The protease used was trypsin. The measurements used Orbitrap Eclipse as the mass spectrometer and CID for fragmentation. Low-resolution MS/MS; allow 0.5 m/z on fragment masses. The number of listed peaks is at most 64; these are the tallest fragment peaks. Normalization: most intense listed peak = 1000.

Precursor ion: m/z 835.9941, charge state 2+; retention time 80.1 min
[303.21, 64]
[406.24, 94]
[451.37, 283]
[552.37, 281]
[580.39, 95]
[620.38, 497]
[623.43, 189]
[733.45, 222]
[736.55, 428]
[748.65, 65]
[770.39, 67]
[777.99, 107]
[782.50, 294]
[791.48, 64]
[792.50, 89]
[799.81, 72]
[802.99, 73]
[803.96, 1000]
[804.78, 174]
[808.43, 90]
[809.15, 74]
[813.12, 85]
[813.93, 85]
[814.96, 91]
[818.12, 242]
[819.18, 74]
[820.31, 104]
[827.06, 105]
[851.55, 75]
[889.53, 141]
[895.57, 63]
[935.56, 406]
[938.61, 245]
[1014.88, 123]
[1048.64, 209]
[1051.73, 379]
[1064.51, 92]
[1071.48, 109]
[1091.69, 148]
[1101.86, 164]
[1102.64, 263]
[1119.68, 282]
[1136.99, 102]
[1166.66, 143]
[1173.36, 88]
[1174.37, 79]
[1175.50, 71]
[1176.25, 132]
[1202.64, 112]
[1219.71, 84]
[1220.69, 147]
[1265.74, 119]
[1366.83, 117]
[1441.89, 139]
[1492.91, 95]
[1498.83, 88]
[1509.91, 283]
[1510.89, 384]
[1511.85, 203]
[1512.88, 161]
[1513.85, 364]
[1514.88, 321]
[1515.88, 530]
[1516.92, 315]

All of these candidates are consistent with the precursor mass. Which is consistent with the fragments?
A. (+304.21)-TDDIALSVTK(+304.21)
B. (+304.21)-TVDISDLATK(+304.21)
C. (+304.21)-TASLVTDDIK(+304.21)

Option B: (+304.21)-TVDISDLATK(+304.21).

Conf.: 0.99
Assignments: 451.37: y1; 552.37: y2; 623.43: y3; 736.55: y4; 851.55: y5; 938.61: y6; 1051.73: y7; 1166.66: y8; 1265.74: y9; 406.24: b1; 620.38: b3; 733.45: b4; 935.56: b6; 1048.64: b7; 1119.68: b8; 1220.69: b9; 1202.64: b9-H2O; 792.50: a5; 1091.69: a8; 827.06: p-H2O^2